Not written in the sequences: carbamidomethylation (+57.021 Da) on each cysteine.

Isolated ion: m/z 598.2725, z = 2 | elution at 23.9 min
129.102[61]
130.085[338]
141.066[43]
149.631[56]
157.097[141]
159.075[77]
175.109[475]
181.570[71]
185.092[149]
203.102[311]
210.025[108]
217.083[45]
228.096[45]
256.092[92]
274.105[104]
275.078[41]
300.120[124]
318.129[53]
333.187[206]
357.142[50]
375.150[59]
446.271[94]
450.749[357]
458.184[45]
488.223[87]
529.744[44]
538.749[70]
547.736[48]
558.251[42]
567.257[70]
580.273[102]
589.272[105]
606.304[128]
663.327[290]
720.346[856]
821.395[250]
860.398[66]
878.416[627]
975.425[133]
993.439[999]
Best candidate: TTDGTGGCISAR (near certain, 99%)
Modified residues: only the fixed ones
Mass error: +0.5 ppm
Cleavages seen: 8 of 11
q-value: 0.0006
Protein match: Mucin-5AC (MUC5AC, P98088)
Residues: 1293-1304
Peptide ends: one end was not made by the enzyme
Stretches of unproven order: S10-R12
Interpreted peaks:
ion	m/z
internal GT-18	141.066
internal GT	159.075
a2	175.109
b2-18	185.092
b2	203.102
internal TD	217.083
internal TDG-18	256.092
internal TDG	274.105
b3-18	300.120
b3	318.129
y3	333.187
b4-18	357.142
b4	375.150
y4	446.271
b5-18	458.184
y10-18(2+)	488.223
y11-18(2+)	538.749
p-18(2+)	589.272
y5	606.304
y6	663.327
y7	720.346
y8	821.395
y9-18	860.398
y9	878.416
y10-18	975.425
y10	993.439

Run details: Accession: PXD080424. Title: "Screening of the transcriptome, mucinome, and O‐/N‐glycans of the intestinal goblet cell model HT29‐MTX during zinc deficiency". Source species: Homo sapiens. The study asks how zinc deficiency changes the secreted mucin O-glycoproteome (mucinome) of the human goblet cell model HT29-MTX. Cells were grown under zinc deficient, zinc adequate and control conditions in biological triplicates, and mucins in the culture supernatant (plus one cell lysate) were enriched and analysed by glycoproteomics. The digest was prepared with trypsin. Precursors were fragmented using HCD; instrument: Orbitrap Eclipse.